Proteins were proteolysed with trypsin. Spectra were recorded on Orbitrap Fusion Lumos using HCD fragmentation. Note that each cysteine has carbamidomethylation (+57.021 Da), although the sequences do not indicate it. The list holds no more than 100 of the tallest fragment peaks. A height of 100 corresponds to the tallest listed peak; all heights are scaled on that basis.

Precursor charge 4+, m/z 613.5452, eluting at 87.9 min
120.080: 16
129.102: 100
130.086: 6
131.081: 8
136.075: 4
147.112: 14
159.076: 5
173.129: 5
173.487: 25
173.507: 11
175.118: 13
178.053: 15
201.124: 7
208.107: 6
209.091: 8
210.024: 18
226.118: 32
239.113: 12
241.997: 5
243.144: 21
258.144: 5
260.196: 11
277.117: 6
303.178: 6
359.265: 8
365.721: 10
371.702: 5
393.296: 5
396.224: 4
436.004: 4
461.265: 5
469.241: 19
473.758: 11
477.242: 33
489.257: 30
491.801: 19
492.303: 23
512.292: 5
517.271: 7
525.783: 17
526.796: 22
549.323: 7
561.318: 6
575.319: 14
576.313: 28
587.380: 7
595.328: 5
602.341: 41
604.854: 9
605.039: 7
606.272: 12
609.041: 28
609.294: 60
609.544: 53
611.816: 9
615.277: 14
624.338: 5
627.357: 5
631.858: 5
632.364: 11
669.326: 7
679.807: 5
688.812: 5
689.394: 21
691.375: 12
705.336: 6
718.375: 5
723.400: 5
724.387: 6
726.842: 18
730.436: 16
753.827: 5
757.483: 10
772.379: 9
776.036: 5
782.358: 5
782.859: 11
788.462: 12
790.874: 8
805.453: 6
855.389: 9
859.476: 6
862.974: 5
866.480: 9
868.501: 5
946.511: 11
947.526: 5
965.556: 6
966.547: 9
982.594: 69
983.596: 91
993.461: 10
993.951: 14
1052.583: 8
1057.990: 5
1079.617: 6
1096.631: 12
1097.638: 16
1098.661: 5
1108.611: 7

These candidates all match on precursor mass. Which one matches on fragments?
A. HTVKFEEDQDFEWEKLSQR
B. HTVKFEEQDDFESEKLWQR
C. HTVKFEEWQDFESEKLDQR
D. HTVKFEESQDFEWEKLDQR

Answer B: HTVKFEEQDDFESEKLWQR.

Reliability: 99%
Fragment matches: 120.080 = immonium F | 175.118 = y(1) | 239.113 = b(2) | 303.178 = y(2) | 365.721 = y(5)^2 | 371.702 = b(6)^2 | 473.758 = y(7)^2 | 489.257 = y(3) | 595.328 = b(5)-18 | 602.341 = y(4) | 606.272 = b(10)-18^2 | 609.041 = precursor-18^4 | 609.294 = precursor-17^4 | 609.544 = precursor-17^4 M+1 | 611.816 = y(9)^2 | 615.277 = b(10)^2 | 669.326 = y(10)^2 | 679.807 = b(11)-18^2 | 688.812 = b(11)^2 | 705.336 = y(16)^3 | 724.387 = b(6)-18 | 726.842 = y(11)^2 | 730.436 = y(5) | 782.358 = y(12)-17^2 | 790.874 = y(12)^2 | 855.389 = y(13)^2 | 859.476 = y(6) | 946.511 = y(7) | 993.461 = y(15)^2
Probably co-isolated: KNPQAVLDVLK, charge 2, m/z 612.87; its peaks: 147.112 = y(1) | 243.144 = b(2) | 260.196 = y(2) | 359.265 = y(3) | 587.380 = y(5) | 757.483 = y(7) | 866.480 = b(8) | 982.594 = y(9) | 1096.631 = y(10)